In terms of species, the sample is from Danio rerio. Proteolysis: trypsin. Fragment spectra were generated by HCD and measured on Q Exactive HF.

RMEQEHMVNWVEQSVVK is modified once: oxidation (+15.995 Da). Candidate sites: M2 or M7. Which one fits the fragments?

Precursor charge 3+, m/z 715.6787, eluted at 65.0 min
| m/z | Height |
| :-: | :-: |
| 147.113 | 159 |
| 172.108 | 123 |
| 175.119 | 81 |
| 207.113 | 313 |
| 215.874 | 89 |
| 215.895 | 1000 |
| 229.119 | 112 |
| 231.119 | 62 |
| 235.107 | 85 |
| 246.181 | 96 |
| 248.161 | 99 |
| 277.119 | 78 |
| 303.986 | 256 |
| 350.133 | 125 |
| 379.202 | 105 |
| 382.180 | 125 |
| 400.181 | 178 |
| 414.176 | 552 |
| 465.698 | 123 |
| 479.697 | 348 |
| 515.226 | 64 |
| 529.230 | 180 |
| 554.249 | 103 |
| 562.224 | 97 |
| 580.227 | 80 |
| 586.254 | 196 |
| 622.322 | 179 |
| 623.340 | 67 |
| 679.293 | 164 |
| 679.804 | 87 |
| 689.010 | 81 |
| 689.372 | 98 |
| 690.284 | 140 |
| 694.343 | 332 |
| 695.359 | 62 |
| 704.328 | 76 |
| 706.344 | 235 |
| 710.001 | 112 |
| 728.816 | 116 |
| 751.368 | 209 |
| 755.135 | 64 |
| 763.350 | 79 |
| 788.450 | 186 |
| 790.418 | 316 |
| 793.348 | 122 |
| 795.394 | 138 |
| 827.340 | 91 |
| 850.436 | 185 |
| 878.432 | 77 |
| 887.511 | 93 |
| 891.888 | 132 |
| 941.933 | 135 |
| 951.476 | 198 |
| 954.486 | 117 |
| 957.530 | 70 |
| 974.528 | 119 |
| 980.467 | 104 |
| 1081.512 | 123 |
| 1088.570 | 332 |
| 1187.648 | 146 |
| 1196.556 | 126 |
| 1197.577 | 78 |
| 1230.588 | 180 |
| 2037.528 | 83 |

The assignment to M2 agrees with b6^2 at 414.176, b5 at 690.284 and b6 at 827.340, while the assignment to M7 does not. The site is M2, and the peptide is written RM(+15.99)EQEHMVNWVEQSVVK.

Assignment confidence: 99%
Assigned peaks: 414.176 b6^2 | 479.697 b7^2 | 1088.570 y9 | 694.343 parent-CH4SO^3 | 586.254 b9^2 | 788.450 y7 | 529.230 b8^2 | 679.293 b10^2 | 147.113 y1 | 1187.648 y10 | 690.284 b5 | 891.888 b14-H2O^2 | 793.348 b12^2 | 974.528 y8 | 728.816 b11^2 | 710.001 parent-NH3^3 | 246.181 y2 | 827.340 b6 | 763.350 b6-CH4SO
Another precursor seems to contribute: SFDTNADGTLDFK (2+, m/z 715.82): 235.107 b2 | 350.133 b3 | 623.340 y5 | 980.467 y9 | 1081.512 y10